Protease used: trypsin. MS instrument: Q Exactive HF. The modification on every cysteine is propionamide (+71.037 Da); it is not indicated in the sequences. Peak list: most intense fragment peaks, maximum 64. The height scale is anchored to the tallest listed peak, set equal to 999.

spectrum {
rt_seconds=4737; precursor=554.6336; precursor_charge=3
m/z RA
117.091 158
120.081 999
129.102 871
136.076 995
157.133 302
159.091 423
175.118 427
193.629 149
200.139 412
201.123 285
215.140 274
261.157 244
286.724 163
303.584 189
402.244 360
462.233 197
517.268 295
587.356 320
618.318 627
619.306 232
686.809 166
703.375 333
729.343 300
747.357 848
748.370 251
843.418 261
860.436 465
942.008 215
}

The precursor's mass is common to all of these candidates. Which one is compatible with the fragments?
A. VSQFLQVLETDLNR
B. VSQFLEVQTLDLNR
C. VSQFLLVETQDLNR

(A)
Matching b and y ions: 8 for A, 4 for B and 4 for C.

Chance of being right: 99%
Peaks accounted for: 120.081 = immonium F, 175.118 = y1+, 261.157 = internal-FL, 402.244 = y3+, 462.233 = b4+, 517.268 = y4+, 618.318 = y5+, 703.375 = b6+, 729.343 = y6-H2O+, 747.357 = y6+, 843.418 = y7-NH3+, 860.436 = y7+